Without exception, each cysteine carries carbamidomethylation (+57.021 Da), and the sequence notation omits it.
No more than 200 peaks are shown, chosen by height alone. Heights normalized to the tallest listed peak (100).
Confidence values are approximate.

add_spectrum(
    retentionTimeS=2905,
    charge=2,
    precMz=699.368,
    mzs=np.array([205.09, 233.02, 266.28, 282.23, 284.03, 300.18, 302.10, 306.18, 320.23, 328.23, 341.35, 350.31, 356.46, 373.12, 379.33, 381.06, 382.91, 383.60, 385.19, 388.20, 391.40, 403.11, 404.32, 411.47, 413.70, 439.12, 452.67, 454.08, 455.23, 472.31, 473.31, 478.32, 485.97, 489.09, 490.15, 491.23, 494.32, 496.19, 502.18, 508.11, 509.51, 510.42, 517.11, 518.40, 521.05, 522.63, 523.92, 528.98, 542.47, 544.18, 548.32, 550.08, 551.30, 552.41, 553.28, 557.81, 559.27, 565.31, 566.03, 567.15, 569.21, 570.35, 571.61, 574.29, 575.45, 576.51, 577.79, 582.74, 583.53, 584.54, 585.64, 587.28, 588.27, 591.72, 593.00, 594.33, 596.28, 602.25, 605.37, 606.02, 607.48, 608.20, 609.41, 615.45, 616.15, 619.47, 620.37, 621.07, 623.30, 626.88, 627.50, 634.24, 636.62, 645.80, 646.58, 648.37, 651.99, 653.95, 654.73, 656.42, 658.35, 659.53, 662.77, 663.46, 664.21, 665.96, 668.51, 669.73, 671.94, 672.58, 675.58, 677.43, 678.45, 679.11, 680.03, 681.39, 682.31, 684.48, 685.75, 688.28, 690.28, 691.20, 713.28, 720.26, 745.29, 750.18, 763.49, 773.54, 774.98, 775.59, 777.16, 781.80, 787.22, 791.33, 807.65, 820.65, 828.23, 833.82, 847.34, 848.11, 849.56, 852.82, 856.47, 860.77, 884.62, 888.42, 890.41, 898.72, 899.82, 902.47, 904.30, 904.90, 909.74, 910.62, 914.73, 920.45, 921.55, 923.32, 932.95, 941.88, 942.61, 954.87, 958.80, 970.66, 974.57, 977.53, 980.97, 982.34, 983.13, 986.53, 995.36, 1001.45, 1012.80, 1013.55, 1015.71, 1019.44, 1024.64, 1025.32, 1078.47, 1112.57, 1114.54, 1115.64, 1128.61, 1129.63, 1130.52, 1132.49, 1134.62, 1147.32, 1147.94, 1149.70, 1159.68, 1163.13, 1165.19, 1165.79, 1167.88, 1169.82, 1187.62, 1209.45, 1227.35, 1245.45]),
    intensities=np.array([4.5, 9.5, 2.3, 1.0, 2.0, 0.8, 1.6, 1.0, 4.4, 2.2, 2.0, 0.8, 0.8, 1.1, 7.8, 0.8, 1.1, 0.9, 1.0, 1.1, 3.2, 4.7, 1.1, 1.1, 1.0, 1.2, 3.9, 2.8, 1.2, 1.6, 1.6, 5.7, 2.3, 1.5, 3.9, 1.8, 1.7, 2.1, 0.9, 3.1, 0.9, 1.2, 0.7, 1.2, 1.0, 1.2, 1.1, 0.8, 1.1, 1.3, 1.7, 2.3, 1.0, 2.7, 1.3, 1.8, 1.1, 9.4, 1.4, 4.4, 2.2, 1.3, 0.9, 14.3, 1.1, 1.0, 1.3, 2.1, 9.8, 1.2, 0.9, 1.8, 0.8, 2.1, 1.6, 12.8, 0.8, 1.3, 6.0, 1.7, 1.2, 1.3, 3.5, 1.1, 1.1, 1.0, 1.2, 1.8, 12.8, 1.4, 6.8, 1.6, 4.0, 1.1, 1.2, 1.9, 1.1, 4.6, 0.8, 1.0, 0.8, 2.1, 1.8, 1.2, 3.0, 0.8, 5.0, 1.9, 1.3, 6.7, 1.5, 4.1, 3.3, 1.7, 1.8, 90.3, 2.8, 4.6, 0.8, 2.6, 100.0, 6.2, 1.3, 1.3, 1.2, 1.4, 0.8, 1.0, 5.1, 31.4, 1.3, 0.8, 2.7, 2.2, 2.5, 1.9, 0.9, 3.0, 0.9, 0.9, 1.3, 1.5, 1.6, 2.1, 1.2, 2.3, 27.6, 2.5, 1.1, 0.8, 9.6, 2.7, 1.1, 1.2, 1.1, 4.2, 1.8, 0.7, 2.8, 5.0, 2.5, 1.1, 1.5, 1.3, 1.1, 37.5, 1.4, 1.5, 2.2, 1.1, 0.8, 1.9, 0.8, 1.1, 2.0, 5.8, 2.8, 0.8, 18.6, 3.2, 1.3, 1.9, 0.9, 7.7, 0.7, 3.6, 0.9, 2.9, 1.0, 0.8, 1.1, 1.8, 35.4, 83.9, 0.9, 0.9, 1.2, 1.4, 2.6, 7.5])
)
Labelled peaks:
266.28  y2
379.33  y3
478.32  y4
775.59  y7
890.41  y8
977.53  y9
1078.47  y10
1165.79  y11
583.53  y11++
233.02  b2
320.23  b3
508.11  b5
623.30  b6
791.33  b8
920.45  b9
1019.44  b10
1132.49  b11
1245.45  b12
574.29  y11-H2O++
403.11  b4-H2O
490.15  b5-H2O
205.09  a2
690.28  p-H2O++
491.23  b5-H2O 13C
921.55  b9 13C
Interpretation: TMSTSDPAEVLIK(+6.02) (confident)
Elemental formula: C53[13C]6H102N14O22S
Explained intensity: 47%
Backbone bonds with an ion: 10 of 12
Source protein: Protein LYRIC (Mtdh, Q80WJ7)
Position in protein: 489-501
Species: Mus musculus
Precursor neutral mass: 1396.721 Da

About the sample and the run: Sampled organism(s): Mus musculus. Cleaved with trypsin. What were the spectra measured on? LTQ Orbitrap. Low-resolution MS/MS; allow 0.5 m/z on fragment masses.